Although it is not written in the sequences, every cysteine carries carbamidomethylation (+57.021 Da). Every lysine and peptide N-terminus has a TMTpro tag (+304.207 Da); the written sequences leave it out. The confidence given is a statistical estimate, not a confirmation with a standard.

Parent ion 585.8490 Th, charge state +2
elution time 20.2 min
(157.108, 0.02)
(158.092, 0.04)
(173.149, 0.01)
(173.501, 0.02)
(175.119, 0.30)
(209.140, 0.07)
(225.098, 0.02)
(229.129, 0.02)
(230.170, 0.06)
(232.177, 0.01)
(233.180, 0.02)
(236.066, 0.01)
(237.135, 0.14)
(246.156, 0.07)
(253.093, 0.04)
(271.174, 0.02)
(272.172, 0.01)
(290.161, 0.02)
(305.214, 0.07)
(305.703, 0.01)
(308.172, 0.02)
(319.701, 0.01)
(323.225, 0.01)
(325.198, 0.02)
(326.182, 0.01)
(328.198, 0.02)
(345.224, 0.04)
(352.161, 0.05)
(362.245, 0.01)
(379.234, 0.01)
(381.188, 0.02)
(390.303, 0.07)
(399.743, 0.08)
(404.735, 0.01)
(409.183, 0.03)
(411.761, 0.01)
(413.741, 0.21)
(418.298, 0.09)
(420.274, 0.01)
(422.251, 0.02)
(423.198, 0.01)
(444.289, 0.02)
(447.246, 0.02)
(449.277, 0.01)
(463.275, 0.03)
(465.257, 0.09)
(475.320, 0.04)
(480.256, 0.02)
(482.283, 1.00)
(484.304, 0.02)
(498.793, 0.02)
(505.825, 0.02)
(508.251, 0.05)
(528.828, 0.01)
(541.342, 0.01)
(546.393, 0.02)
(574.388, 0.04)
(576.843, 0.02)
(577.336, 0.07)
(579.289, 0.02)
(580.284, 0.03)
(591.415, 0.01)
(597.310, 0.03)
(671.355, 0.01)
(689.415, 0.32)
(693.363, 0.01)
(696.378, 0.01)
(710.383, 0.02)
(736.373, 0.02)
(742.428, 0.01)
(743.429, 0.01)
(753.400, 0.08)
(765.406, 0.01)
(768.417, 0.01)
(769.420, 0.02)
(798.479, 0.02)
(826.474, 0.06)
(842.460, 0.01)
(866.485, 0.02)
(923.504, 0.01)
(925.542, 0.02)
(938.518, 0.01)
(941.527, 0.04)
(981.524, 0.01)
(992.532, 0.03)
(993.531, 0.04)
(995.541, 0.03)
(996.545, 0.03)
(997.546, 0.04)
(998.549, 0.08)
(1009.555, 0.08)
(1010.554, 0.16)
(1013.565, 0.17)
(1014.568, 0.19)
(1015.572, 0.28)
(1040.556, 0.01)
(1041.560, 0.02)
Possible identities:
* IGVDHVAR 0.99
Modified residues: only the fixed ones; Elemental formula: C45[13C]7H88N14[15N]2O14; Calculated monoisotopic mass: 1169.6841 Da; Intensity explained: 62%; Observed mass: 1169.683 Da
What each peak is:
y1-H2O 157.108
y1-NH3 158.092
y1 175.119
int. HV-CO 209.140
int. DH-CO 225.098
y2-NH3 229.129
int. HV 237.135
y2 246.156
int. DH 253.093
cleaved tag 305.214
int. HVA 308.172
y3-NH3 328.198
y3 345.224
int. VDH 352.161
a1 390.303
b5-H2O++ 404.735
int. GVDH 409.183
b5++ 413.741
b1 418.298
int. DHVA 423.198
b6++ 463.275
y4-NH3 465.257
b2 475.320
y4 482.283
b7++ 498.793
a3 546.393
b3 574.388
parent-H2O++ 576.843
parent-NH3++ 577.336
y5-NH3 580.284
y5 597.310
b4 689.415
y6 696.378
y7-NH3 736.373
y7 753.400
a5 798.479
b5 826.474
b6 925.542

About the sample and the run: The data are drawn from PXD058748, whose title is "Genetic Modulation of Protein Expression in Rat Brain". The biological material was derived from Rattus norvegicus. Conditions of this sample: material: whole brain. The digest was prepared with trypsin. Run on Orbitrap Fusion, fragmented with HCD.